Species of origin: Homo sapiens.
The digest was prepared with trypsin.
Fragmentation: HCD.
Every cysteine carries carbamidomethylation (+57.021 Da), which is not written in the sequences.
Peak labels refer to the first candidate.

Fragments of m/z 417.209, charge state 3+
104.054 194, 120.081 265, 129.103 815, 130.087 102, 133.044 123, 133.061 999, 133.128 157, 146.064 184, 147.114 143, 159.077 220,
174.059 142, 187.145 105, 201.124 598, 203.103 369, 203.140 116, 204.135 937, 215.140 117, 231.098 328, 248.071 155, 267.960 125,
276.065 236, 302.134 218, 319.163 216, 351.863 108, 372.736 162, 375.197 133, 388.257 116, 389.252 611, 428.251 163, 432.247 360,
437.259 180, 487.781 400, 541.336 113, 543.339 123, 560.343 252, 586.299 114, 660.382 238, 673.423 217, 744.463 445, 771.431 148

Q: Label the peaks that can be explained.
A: 147.114 = y1 +K, 204.135 = y2 +G, 319.163 = y3 +D, 432.247 = y4 +L, 560.343 = y5 +K, 673.423 = y6 +L, 744.463 = y7 +A, 372.736 = y7++, 437.259 = y8++ +E, 487.781 = y9++ +T, 276.065 = b2 +DC, 129.103 = y1-H2O, 130.087 = y1-NH3, 302.134 = y3-NH3, 428.251 = y8-H2O++, 248.071 = a2, 133.044 = C(cam) immonium

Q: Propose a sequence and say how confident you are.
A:
1. DCTEALKLDGK	high, 99%